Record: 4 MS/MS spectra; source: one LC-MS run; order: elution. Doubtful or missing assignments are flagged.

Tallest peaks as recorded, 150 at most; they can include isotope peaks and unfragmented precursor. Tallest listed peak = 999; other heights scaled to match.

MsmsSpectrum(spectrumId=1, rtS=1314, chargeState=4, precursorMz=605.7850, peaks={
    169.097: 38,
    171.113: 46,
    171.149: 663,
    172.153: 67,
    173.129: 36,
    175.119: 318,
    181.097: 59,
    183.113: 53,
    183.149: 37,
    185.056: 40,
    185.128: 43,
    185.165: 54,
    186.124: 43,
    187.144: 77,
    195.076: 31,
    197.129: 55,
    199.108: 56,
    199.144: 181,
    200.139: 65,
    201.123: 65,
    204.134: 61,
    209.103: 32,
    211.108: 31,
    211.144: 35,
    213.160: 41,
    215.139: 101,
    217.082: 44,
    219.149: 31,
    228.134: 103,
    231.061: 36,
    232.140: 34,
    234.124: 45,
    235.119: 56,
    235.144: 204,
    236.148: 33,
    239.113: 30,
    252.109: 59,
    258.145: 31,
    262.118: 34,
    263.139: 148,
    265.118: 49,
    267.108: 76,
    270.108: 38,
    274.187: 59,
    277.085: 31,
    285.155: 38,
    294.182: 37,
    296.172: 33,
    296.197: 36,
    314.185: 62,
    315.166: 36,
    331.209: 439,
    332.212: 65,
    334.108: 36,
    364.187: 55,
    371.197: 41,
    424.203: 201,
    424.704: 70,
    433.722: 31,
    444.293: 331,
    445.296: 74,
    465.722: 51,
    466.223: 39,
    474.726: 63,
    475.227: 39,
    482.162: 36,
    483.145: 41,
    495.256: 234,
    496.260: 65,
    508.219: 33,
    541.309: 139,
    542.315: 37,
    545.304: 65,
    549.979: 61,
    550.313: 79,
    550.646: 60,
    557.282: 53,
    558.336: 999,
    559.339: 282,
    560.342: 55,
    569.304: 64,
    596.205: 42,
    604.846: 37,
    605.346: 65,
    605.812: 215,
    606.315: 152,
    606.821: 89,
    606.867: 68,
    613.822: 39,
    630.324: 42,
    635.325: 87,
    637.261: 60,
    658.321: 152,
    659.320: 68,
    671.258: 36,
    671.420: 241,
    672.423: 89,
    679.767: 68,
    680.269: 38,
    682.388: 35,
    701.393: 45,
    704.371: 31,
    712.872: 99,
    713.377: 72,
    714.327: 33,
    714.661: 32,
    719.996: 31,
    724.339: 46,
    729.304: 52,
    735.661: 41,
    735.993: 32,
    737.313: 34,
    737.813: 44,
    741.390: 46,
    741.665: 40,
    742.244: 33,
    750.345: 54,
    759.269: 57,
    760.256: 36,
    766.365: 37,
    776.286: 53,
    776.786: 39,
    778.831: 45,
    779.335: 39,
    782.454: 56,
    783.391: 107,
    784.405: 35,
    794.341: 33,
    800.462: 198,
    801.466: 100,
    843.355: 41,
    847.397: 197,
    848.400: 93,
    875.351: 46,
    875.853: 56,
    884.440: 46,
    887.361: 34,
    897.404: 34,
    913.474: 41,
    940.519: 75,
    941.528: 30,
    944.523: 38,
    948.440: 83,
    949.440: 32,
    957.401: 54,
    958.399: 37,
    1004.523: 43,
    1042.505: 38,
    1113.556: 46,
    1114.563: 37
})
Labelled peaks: 175.119 = y1; 274.187 = y2; 331.209 = y3; 444.293 = y4; 558.336 = y5; 671.420 = y6; 800.462 = y7; 1004.523 = y9; 199.144 = b2; 794.341 = b7; 957.401 = b8; 737.313 = b13++; 875.351 = b15++; 314.185 = y3-NH3; 541.309 = y5-NH3; 782.454 = y7-H2O; 940.519 = y9-CH4SO; 171.149 = a2; 171.113 = internal LG; 200.139 = internal LN-CO; 217.082 = internal DT; 228.134 = internal LN; 231.061 = internal DD; 252.109 = internal NH; 277.085 = internal M[Oxidation]E; 285.155 = internal NLG; 334.108 = internal GM[Oxidation]E; 482.162 = internal DDNH; 172.153 = a2 isotope; 332.212 = y3 isotope; 445.296 = y4 isotope; 542.315 = y5-NH3 isotope; 559.339 = y5 isotope; 560.342 = y5 2nd isotope; 672.423 = y6 isotope; 737.813 = b13++ isotope; 801.466 = y7 isotope; 875.853 = b15++ isotope; 941.528 = y9-CH4SO isotope; 958.399 = b8 isotope
Sequences that fit:
1) VVDDNHNYKN[Deamidated]DTGM[Oxidation]ELNLGVR: 70%
2) VVDDN[Deamidated]HNYKNDTGM[Oxidation]ELNLGVR: 10%
3) VVDDNHN[Deamidated]YKNDTGM[Oxidation]ELNLGVR: 10%
The peaks do not settle the modification site.

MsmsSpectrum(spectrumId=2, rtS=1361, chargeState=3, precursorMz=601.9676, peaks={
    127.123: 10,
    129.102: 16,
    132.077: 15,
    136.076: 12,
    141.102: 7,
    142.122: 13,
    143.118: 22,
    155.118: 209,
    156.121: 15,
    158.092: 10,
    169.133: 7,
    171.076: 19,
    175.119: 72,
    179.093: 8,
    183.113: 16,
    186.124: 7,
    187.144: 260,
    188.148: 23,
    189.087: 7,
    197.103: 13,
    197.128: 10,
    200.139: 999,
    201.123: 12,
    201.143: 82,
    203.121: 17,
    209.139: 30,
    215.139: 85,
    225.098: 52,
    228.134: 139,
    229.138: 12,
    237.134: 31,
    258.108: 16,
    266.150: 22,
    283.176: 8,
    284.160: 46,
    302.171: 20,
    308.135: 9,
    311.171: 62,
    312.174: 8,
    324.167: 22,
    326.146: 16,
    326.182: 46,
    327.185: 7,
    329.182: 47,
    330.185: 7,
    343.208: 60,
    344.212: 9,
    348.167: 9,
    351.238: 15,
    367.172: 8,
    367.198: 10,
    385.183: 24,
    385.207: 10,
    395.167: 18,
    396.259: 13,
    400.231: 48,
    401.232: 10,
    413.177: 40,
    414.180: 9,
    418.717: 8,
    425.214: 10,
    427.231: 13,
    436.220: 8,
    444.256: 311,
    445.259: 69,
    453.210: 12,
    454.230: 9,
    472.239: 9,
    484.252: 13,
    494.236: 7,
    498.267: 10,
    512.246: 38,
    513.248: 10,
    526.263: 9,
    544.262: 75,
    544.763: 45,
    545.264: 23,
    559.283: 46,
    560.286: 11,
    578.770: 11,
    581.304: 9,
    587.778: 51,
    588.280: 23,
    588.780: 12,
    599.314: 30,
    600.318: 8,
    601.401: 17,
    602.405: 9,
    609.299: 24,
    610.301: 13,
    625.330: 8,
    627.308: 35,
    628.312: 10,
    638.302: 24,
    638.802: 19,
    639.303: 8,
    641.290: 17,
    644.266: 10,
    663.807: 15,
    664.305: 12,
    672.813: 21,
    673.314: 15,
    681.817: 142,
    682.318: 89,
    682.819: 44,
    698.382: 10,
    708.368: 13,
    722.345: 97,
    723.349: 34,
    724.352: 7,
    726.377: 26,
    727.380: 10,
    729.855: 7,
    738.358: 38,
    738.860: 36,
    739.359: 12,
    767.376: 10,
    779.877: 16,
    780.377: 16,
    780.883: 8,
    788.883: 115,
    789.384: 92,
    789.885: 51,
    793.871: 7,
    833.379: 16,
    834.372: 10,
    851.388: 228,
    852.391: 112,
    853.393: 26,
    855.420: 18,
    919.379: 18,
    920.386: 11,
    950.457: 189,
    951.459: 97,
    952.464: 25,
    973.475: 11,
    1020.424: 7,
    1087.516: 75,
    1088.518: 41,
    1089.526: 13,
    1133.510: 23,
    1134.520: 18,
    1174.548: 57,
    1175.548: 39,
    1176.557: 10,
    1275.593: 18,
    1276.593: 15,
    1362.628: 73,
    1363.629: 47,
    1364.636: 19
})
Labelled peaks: 175.119 = y1; 343.208 = y3; 444.256 = y4; 559.283 = y5; 722.345 = y6; 851.388 = y7; 950.457 = y8; 1087.516 = y9; 544.262 = y9++; 1174.548 = y10; 587.778 = y10++; 1275.593 = y11; 638.302 = y11++; 1362.628 = y12; 681.817 = y12++; 738.358 = y13++; 788.883 = y14++; 228.134 = b2; 329.182 = b3; 779.877 = b14++; 158.092 = y1-NH3; 326.182 = y3-NH3; 427.231 = y4-NH3; 833.379 = y7-H2O; 578.770 = y10-H2O++; 672.813 = y12-H2O++; 311.171 = b3-H2O; 418.717 = b8-H2O++; 200.139 = a2; 171.076 = internal ST-H2O; 183.113 = internal IS-H2O; 187.144 = internal IT-CO; 189.087 = internal ST; 197.103 = internal SH-CO; 197.128 = internal IT-H2O; 201.123 = internal IS; 209.139 = internal HV-CO; 215.139 = internal IT; 225.098 = internal SH; 237.134 = internal HV; 284.160 = internal TIS-H2O; 302.171 = internal TIS; 308.135 = internal TSH-H2O; 324.167 = internal SHV; 326.146 = internal TSH; 413.177 = internal STSH; 425.214 = internal TSHV; 453.210 = internal SHVE; 136.076 = imm Y; 188.148 = internal IT-CO isotope; 201.143 = a2 isotope; 229.138 = b2 isotope; 312.174 = b3-H2O isotope; 327.185 = y3-NH3 isotope; 330.185 = b3 isotope; 344.212 = y3 isotope; 414.180 = internal STSH isotope; 445.259 = y4 isotope; 544.763 = y9++ isotope; 545.264 = y9++ 2nd isotope; 560.286 = y5 isotope; 588.280 = y10++ isotope; 588.780 = y10++ 2nd isotope; 638.802 = y11++ isotope; 639.303 = y11++ 2nd isotope; 673.314 = y12-H2O++ isotope; 682.318 = y12++ isotope; 682.819 = y12++ 2nd isotope; 723.349 = y6 isotope; 724.352 = y6 2nd isotope; 738.860 = y13++ isotope; 739.359 = y13++ 2nd isotope; 780.377 = b14++ isotope; 780.883 = b14++ 2nd isotope; 789.384 = y14++ isotope; 789.885 = y14++ 2nd isotope; 852.391 = y7 isotope; 853.393 = y7 2nd isotope; 951.459 = y8 isotope; 952.464 = y8 2nd isotope; 1088.518 = y9 isotope; 1089.526 = y9 2nd isotope; 1175.548 = y10 isotope; 1176.557 = y10 2nd isotope; 1276.593 = y11 isotope; 1363.629 = y12 isotope; 1364.636 = y12 2nd isotope
Sequences that fit:
1) [Carbamidomethyl]-GITISTSHVEYDTPAR: 70%

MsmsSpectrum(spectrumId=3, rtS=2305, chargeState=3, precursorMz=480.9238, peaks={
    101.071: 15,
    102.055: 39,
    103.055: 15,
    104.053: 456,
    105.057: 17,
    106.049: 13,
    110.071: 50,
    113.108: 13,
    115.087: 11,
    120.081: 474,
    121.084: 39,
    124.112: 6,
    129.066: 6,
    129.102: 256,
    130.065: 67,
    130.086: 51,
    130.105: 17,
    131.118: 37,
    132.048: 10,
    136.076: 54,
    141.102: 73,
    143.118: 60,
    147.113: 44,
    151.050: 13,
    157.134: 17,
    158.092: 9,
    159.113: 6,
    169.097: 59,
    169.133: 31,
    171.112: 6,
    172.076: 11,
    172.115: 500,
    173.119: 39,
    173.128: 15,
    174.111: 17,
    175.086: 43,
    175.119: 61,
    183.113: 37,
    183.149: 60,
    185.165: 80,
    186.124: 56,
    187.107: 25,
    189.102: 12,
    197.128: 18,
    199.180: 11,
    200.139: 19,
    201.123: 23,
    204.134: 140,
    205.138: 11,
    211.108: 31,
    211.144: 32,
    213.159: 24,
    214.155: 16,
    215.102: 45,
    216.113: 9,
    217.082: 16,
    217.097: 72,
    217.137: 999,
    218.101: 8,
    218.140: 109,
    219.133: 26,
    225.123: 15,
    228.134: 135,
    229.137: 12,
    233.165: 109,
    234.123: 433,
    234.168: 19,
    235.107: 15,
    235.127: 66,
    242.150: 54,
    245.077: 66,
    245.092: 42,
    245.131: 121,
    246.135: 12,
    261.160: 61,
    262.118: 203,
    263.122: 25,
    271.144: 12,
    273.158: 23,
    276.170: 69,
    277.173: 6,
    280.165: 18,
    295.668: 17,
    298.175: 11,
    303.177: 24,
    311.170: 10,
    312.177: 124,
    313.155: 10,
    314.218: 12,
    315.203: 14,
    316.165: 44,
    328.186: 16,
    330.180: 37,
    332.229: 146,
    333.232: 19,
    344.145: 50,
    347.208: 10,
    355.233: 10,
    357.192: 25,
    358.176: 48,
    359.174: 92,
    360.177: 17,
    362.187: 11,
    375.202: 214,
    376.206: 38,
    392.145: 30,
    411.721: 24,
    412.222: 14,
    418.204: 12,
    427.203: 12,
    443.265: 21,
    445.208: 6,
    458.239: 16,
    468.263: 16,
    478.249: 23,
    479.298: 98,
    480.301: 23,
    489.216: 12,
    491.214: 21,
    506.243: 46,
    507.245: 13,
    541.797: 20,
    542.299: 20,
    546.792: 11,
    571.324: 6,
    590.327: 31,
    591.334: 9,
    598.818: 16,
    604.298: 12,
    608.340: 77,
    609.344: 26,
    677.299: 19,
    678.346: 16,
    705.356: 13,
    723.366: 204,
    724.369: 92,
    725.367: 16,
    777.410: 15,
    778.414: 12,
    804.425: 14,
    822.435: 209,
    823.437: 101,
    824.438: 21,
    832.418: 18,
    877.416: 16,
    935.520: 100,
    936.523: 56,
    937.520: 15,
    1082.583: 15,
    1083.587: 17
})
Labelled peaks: 147.113 = y1; 332.229 = y2; 479.298 = y3; 608.340 = y4; 723.366 = y5; 362.187 = y5++; 822.435 = y6; 411.721 = y6++; 935.520 = y7; 468.263 = y7++; 1082.583 = y8; 541.797 = y8++; 598.818 = y9++; 245.131 = b2; 359.174 = b3; 506.243 = b4; 129.102 = y1-H2O; 130.086 = y1-NH3; 314.218 = y2-H2O; 315.203 = y2-NH3; 590.327 = y4-H2O; 295.668 = y4-H2O++; 705.356 = y5-H2O; 804.425 = y6-H2O; 489.216 = b4-NH3; 217.137 = a2; 478.249 = a4; 185.165 = internal LV-CO; 187.107 = internal VD-CO; 200.139 = internal IN-CO; 213.159 = internal LV; 215.102 = internal VD; 217.082 = internal DE-CO; 228.134 = internal IN; 233.165 = internal FL-CO; 234.123 = internal NF-CO; 245.077 = internal DE; 261.160 = internal FL; 262.118 = internal NF; 328.186 = internal LVD; 344.145 = internal VDE; 375.202 = internal INF; 392.145 = internal DEF; 491.214 = internal VDEF; 102.055 = imm E; 104.053 = imm M; 120.081 = imm F; 105.057 = imm M isotope; 121.084 = imm F isotope; 130.105 = y1-H2O isotope; 218.140 = a2 isotope; 229.137 = internal IN isotope; 234.168 = internal FL-CO isotope; 235.127 = internal NF-CO isotope; 246.135 = b2 isotope; 263.122 = internal NF isotope; 333.232 = y2 isotope; 360.177 = b3 isotope; 376.206 = internal INF isotope; 412.222 = y6++ isotope; 480.301 = y3 isotope; 507.245 = b4 isotope; 542.299 = y8++ isotope; 591.334 = y4-H2O isotope; 609.344 = y4 isotope; 724.369 = y5 isotope; 725.367 = y5 2nd isotope; 823.437 = y6 isotope; 824.438 = y6 2nd isotope; 936.523 = y7 isotope; 937.520 = y7 2nd isotope; 1083.587 = y8 isotope
Sequences that fit:
1) MINFLVDEFK[Carbamidomethyl]K: 65%
2) MINFLVDEFKK[Carbamidomethyl]: 10%
The peaks do not settle the modification site.

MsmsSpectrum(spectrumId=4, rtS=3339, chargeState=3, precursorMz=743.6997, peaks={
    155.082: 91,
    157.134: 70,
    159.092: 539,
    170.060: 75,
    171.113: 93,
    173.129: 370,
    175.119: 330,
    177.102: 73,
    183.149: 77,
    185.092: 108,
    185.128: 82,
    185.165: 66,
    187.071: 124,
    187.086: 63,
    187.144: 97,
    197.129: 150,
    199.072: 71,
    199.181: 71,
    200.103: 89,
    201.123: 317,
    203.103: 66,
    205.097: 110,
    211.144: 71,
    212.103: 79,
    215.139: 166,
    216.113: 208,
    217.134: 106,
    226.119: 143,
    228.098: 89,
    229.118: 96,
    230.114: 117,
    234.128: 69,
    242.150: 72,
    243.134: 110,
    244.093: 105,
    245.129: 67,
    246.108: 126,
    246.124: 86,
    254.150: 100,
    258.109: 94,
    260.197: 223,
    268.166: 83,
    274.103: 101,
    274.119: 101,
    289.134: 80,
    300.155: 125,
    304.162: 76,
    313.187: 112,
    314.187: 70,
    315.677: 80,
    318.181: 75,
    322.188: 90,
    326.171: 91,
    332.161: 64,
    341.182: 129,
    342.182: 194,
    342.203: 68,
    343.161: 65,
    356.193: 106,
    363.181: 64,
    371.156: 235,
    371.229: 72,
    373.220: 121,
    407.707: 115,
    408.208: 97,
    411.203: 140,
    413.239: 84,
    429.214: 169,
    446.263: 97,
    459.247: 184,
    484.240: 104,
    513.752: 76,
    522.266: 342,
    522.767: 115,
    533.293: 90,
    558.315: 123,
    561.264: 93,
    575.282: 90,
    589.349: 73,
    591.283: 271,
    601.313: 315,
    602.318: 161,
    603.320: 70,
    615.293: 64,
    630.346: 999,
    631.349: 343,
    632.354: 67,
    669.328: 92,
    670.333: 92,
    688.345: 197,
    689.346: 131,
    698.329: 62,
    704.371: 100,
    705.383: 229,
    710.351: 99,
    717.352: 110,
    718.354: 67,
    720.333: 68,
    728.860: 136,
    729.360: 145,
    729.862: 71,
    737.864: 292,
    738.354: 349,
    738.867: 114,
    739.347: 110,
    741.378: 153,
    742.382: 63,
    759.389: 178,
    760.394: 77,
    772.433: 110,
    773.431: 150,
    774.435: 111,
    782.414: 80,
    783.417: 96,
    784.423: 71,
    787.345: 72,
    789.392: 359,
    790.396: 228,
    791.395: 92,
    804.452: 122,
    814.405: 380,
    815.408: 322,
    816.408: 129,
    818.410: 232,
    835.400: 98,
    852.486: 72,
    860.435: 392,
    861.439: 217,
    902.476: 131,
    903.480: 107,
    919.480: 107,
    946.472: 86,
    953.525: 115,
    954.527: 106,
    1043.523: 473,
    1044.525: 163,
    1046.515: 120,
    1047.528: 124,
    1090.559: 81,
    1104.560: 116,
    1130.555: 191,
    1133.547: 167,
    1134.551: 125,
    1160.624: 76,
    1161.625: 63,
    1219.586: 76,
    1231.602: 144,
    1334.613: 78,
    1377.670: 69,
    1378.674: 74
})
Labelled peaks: 175.119 = y1; 373.220 = y3; 601.313 = y5; 688.345 = y6; 789.392 = y7; 902.476 = y8; 201.123 = b2; 356.193 = y3-NH3; 670.333 = y6-H2O; 173.129 = a2; 602.318 = y5 isotope; 603.320 = y5 2nd isotope; 689.346 = y6 isotope; 790.396 = y7 isotope; 791.395 = y7 2nd isotope; 903.480 = y8 isotope
Sequences that fit:
1) TVITATQMMESMITSPMPTR with an M+3 precursor: 90%
Calculated monoisotopic mass: 2225.0564 Da; Stretches of unproven order: T1-V2, I3-M12, P16-M17, P18-T19

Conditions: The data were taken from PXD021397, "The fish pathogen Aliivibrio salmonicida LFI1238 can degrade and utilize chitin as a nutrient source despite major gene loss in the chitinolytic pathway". Organism(s): Aliivibrio salmonicida LFI1238. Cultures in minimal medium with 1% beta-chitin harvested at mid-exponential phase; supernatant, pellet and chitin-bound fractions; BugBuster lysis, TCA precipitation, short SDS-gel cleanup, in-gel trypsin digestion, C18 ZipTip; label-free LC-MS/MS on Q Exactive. Sample conditions: strain: LFI1238; medium: minimal medium with 1% beta-chitin as sole carbon source; time: mid-exponential phase. Protease for the digest: trypsin. Peptides were fragmented with HCD and the spectra were recorded on Q Exactive.